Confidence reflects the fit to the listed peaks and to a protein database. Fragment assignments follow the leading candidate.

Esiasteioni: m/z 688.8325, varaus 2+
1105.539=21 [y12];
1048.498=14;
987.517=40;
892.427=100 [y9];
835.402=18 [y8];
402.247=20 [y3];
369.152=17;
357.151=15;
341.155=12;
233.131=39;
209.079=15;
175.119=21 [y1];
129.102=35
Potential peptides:
  DGVGGVGGGGFDVQR (0.90)
Modifications: none
Precursor mass error: +1.7 ppm
Bonds covered: 5 of 14
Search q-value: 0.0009
Measured neutral mass: 1375.650 Da
Residues whose order the peaks leave open: D1-V3, G4-V6, G8-D12, V13-Q14

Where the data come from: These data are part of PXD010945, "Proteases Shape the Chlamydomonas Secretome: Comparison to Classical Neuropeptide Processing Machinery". The biological source of the sample is Chlamydomonas reinhardtii. The sample: material: soluble secretome of mating gametes; extract: SDS-PAGE gel slice, tryptic digest. Proteins were cut into peptides with trypsin. Spectrometer: Orbitrap Fusion.